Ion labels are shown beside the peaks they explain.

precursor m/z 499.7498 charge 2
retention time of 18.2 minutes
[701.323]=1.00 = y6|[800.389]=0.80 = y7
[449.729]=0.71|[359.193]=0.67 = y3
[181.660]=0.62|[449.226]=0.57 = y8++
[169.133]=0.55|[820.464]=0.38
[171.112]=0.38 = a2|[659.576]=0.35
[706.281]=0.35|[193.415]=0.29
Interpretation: TPVNNNPDK
Match confidence: near certain, 99%
Formula: C41H67N13O16
Theoretical neutral mass: 997.4829 Da
Matched intensity: 51%
Backbone bonds with an ion: 4 of 8
Organism: Mycobacterium tuberculosis

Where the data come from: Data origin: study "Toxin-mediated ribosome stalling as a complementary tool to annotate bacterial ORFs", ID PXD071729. The biological source of the sample is Mycobacterium tuberculosis H37Rv. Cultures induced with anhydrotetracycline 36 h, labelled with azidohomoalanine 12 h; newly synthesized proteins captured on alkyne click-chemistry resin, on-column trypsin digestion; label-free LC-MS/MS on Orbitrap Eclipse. The digesting enzyme was trypsin. Acquisition instrument: Orbitrap Eclipse.